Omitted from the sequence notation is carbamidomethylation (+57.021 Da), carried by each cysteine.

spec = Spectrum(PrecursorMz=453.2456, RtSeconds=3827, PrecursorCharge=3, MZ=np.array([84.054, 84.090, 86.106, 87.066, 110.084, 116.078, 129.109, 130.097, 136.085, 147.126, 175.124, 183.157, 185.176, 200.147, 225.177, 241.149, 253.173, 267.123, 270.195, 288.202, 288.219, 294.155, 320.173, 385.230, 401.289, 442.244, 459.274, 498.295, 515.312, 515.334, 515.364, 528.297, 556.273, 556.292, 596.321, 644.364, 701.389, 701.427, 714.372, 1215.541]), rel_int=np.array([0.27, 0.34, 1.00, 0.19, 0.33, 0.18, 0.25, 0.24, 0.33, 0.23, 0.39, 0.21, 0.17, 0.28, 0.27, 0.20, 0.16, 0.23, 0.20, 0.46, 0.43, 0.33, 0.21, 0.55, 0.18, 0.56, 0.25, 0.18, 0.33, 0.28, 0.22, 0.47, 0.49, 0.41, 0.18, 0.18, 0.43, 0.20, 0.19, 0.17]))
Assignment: RLDGNTGENLIR
How sure: 99%
PTMs: none
Chemical formula: C55H96N20O20
Monoisotopic mass: 1356.7110 Da
Explained intensity: 24%
Backbone bonds with an ion: 8 of 11
Organism: Helicobacter pylori
Observed mass: 1356.715 Da
Peptide ends: one end was not made by the enzyme
Marked peaks:
ion	m/z
b2	270.195
y2	288.202
y3	401.289
b4	442.244
y4-NH3	498.295
y4	515.334
b5	556.292
y5	644.364
y6	701.389

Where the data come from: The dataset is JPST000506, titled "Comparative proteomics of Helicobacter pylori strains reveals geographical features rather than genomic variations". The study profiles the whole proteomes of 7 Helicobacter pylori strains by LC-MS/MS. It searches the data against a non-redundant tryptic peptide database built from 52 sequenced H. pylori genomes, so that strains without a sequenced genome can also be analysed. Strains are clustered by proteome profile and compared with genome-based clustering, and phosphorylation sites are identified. Recorded for this sample: organism: Helicobacter pylori. Protein cleavage by trypsin.